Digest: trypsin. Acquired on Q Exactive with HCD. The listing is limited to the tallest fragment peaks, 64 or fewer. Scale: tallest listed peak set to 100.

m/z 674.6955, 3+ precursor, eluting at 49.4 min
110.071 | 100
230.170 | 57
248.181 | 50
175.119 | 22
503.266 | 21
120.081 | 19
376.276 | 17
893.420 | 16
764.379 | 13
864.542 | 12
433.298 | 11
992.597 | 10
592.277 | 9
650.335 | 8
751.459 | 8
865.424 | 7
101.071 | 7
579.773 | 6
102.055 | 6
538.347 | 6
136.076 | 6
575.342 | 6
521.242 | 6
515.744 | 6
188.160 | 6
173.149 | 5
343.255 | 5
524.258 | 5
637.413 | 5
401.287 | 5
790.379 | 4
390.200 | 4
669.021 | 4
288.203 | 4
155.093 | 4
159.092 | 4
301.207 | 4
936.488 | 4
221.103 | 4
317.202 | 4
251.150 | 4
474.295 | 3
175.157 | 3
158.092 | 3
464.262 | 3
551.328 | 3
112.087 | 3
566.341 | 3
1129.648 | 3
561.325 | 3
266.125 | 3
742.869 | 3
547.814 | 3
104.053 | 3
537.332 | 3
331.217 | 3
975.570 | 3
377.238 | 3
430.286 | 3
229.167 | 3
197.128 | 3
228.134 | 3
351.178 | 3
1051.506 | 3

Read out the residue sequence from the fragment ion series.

Precursor neutral mass is 2021.065 Da (m/z 674.6955, charge state 3+).

The y series goes from the C-terminus, and its starting value is water plus a proton (19.018):
y1 175.119: +156.101 = R
y2 288.203: +113.084 = L/I
y3 401.287: +113.084 = L/I
y4 538.347: +137.060 = H
y5 637.413: +99.066 = V
y6 751.459: +114.046 = N
y7 864.542: +113.083 = L/I
y8 992.597: +128.055 = Q
y9 1129.648: +137.051 = H
Last y -> MH+ (whole peptide): 892.42 = residues not identified by this step

b ladder, starting at 1.007 for a proton, read from the N-terminus:
b1 317.202: +316.195 = S with the terminal +229.16
b 503.266: +186.064 = possibly W, or A + D, or E + G
b 650.335: +147.069 = F
b 764.379: +114.044 = N
b 893.420: +129.041 = E

Reading, N- to C-terminus: (tmt)-S[186.064 Da]FNEHQLNVHLLR (unresolved stretches are given as masses). L = Leu or Ile.

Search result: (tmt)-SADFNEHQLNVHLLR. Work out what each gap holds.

AD accounts for the 186.064 gap (calc. 186.064).
The peptide's calculated mass is 2021.065 Da.

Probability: 0.99
Annotated peaks: 101.071: imm. Q, 102.055: imm. E, 110.071: imm. H, 112.087: imm. R-NH3, 120.081: imm. F, 158.092: y1-NH3, 175.119: y1, 228.134: internal LN, 230.170: cleaved tag, 251.150: internal HL, 266.125: internal HQ, 288.203: y2, 317.202: b1, 351.178: internal NVH, 401.287: y3, 464.262: internal LNVH, 503.266: b3, 515.744: b7++, 538.347: y4, 579.773: b8++, 637.413: y5, 650.335: b4, 669.021: p-NH3+++, 742.869: b11++, 751.459: y6, 764.379: b5, 864.542: y7, 865.424: a6, 893.420: b6, 975.570: y8-NH3, 992.597: y8, 1129.648: y9